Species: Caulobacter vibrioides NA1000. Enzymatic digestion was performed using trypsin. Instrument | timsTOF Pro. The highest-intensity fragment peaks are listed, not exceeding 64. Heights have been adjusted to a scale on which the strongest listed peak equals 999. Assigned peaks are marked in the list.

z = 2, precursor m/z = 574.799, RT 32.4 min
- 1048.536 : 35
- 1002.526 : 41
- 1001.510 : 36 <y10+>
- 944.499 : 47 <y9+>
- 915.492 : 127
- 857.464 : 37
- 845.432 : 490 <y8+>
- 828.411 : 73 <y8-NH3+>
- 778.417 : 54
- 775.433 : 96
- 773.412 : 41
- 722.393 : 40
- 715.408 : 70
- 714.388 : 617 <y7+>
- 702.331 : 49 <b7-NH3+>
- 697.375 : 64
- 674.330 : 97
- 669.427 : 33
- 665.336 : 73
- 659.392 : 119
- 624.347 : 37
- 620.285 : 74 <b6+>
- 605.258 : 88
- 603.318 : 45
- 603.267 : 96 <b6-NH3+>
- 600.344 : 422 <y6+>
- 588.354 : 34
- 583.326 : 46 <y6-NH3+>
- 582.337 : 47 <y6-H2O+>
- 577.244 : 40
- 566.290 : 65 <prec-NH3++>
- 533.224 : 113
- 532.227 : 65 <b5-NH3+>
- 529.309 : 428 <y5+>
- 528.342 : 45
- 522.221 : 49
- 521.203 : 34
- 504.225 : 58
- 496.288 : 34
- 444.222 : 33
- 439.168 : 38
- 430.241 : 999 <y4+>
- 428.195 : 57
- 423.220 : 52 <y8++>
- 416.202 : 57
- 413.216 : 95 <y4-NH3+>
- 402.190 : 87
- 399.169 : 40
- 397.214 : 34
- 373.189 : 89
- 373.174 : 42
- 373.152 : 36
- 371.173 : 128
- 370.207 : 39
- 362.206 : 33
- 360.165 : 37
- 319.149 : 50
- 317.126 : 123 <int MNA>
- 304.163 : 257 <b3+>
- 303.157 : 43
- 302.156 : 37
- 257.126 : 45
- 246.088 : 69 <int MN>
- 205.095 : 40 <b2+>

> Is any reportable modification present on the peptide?
None.

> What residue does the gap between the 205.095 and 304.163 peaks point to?
Taking the difference yields 99.068, in agreement with valine (V), residue mass 99.068.

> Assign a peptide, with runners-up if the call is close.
{"FGVMNAVPASR": "firm"}

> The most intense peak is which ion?
The ion observed at m/z 430.241 is y4+. It represents the last 4 residues (PASR), charge 1+.

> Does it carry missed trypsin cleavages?
There are none.

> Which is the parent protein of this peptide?
Esterase lipase family protein FzeB (fzeB, A0A0H3CDE1), residues 148 to 158.